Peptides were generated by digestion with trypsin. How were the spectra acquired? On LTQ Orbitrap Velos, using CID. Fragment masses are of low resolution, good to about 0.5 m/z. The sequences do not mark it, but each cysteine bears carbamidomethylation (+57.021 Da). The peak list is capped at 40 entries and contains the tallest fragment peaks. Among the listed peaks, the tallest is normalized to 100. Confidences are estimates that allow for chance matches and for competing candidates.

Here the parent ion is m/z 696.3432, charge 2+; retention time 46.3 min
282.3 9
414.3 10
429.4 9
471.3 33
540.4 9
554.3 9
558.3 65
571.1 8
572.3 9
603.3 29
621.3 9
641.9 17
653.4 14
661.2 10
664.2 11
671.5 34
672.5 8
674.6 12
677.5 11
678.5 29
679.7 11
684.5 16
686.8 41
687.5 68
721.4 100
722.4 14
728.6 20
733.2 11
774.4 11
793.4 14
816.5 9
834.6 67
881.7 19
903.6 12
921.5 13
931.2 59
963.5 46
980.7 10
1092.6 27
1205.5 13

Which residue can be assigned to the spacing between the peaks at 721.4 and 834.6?
Between the peaks lies a gap of 113.2, matching leucine or isoleucine (L/I), for which the residue mass is 113.1.

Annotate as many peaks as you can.
414.3 (y3 +CTK[Label:13C(6)]) | 471.3 (y4 +G) | 721.4 (y6 +YS) | 834.6 (y7 +I) | 963.5 (y8 +E) | 1092.6 (y9 +E) | 1205.5 (y10 +L) | 429.4 (b4) | 671.5 (b6 +EI) | 921.5 (b8 +YS) | 282.3 (b3-18) | 653.4 (b6-18) | 903.6 (b8-18) | 540.4 (b5-18 or y5-18) | 558.3 (y5 or b5) | 816.5 (b7-18 or y7-18) | 687.5 (precursor-18(2+)) | 672.5 (b6 M+1) | 722.4 (y6 M+1)

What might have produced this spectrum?
VSLEEIYSGCTK[Label:13C(6)] (confidence 0.99)

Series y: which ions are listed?
y3, y4, y6, y7, y8, y9 and y10.